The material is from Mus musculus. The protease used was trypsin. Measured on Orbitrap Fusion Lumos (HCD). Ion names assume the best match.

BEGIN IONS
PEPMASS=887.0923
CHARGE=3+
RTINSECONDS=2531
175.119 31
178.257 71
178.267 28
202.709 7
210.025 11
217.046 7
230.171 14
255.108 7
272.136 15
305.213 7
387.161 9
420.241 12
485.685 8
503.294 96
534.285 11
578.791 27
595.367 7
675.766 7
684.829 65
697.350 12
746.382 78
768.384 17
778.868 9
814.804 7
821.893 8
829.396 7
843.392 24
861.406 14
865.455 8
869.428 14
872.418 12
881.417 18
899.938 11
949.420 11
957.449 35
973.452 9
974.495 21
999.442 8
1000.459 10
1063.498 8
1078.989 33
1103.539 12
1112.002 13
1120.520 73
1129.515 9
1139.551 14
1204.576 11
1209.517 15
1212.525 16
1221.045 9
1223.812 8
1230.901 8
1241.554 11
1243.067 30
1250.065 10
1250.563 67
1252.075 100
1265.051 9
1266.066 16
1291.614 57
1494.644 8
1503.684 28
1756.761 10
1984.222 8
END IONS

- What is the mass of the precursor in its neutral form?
  2658.255 Da, i.e. (m/z − 1.00728) × 3.

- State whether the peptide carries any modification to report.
  Yes, record a TMTpro tag on the N-terminus and deamidation on N1.

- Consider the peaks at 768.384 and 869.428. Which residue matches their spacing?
  Between the peaks lies a gap of 101.044, matching threonine (T), for which the residue mass is 101.048.

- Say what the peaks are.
  175.119 -> y1, 503.294 -> y4, 746.382 -> y6, 861.406 -> y7, 974.495 -> y8, 1103.539 -> y9, 1204.576 -> y10, 1291.614 -> y11, 1503.684 -> y13, 1063.498 -> y18^2, 1120.520 -> y19^2, 420.241 -> b1, 534.285 -> b2, 697.350 -> b3, 768.384 -> b4, 869.428 -> b5, 1000.459 -> b6, 578.791 -> b7^2, 684.829 -> b9^2, 778.868 -> b11^2, 843.392 -> b12^2, 899.938 -> b13^2, 957.449 -> b14^2, 1078.989 -> b16^2, 1129.515 -> b17^2, 1243.067 -> b19^2, 272.136 -> y2-NH3, 821.893 -> y14-NH3^2, 973.452 -> y17-NH3^2, 1112.002 -> y19-NH3^2, 1139.551 -> b7-NH3, 881.417 -> precursor-NH3^3, 305.213 -> whole tag

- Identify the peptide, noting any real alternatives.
    [TMTpro]-N[Deamidated]NYATMRPDSTEIDQDTINR, 0.98